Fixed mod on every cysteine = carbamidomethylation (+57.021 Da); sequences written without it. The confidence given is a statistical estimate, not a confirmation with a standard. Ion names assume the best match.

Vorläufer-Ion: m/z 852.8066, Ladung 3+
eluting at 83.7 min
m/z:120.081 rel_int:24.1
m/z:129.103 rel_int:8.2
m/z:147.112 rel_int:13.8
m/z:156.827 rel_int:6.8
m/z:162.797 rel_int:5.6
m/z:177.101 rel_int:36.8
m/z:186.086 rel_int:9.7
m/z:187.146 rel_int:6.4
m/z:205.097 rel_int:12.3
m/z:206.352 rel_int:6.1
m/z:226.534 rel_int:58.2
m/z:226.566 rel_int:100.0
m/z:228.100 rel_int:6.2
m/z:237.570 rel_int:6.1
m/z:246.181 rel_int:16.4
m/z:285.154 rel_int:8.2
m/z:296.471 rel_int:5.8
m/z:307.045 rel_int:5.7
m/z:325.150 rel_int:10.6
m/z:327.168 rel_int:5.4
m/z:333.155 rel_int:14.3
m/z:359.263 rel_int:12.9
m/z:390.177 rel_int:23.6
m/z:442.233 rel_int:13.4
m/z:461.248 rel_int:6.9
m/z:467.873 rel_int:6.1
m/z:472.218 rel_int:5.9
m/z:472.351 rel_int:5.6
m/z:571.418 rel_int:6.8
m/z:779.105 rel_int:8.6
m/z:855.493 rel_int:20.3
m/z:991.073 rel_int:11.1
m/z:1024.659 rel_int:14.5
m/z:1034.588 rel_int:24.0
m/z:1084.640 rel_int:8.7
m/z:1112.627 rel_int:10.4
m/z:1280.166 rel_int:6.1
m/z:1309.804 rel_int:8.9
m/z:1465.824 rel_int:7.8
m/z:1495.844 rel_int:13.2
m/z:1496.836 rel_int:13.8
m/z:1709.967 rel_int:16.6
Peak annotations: y1 at 147.11 | y2 at 246.18 | y3 at 359.26 | y4 at 472.35 | y5 at 571.42 | y14 at 1495.84 | y16 at 1709.97 | y16^2+ at 855.49 | y19^2+ at 991.07 | y20^2+ at 1034.59 | y22^2+ at 1112.63 | b2 at 205.10 | b3 at 333.16 | b4 at 390.18 | y1-H2O at 129.10 | b5-NH3 at 472.22 | a2 at 177.10 | internal-QG at 186.09 | internal-QGV at 285.15 | imm. F at 120.08 | y14 iso1 at 1496.84
Candidates, best first:
* GFQGVSGTITIDANGNPIKDVIIVK | 99%
Calculated monoisotopic mass: 2555.3959 Da
Bonds covered: 12 of 24
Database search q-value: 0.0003
Measured neutral mass: 2555.398 Da
Residues whose order the peaks leave open: G1-F2, G7-I9, T10-I11, D12-D20

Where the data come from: Proteins extracted by bead-beating, short SDS-PAGE migration, single band excised, cysteines alkylated, trypsin digestion; peptides analysed on Orbitrap Exploris 480 in data-dependent mode; spectral counting. Sample details: organism: Fervidobacterium sp; strain: DSM 21710; genome: CP126500. Digested with trypsin. Instrument | Orbitrap Exploris 480.